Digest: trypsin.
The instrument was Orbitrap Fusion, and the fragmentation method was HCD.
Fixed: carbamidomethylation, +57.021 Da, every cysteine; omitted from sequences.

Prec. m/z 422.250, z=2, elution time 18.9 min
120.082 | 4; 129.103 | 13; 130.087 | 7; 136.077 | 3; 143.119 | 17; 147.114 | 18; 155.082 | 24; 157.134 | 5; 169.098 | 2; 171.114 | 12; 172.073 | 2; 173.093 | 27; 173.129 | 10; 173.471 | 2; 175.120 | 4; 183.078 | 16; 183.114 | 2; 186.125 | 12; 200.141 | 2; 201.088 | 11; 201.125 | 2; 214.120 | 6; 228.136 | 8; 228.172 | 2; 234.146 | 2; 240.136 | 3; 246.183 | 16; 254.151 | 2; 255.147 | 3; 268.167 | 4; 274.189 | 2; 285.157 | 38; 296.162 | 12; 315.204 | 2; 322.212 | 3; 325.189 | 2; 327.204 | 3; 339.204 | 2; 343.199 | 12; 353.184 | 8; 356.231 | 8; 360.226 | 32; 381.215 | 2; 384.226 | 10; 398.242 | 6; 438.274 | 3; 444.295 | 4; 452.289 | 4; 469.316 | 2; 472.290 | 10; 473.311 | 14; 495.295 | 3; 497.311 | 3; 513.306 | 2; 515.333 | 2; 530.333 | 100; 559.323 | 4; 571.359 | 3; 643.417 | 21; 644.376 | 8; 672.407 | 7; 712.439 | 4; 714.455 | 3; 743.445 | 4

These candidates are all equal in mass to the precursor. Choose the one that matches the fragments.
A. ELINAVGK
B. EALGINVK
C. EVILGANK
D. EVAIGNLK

Option B: EALGINVK.

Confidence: 99%
Matched peaks:
y1+: 147.114
y2+: 246.183
y3+: 360.226
y4+: 473.311
y5+: 530.333
y6+: 643.417
y6++: 322.212
y7+: 714.455
b2+: 201.088
y1-H2O+: 129.103
y1-NH3+: 130.087
y2-H2O+: 228.172
y3-NH3+: 343.199
y5-NH3+: 513.306
b2-H2O+: 183.078
b3-H2O+: 296.162
b4-H2O+: 353.184
a2+: 173.093
internal LG-CO: 143.119
internal LG: 171.114
internal NV-CO: 186.125
internal IN-CO: 200.141
internal NV: 214.120
internal IN: 228.136
internal GIN: 285.157
internal INV: 327.204
internal GINV: 384.226
internal LGIN: 398.242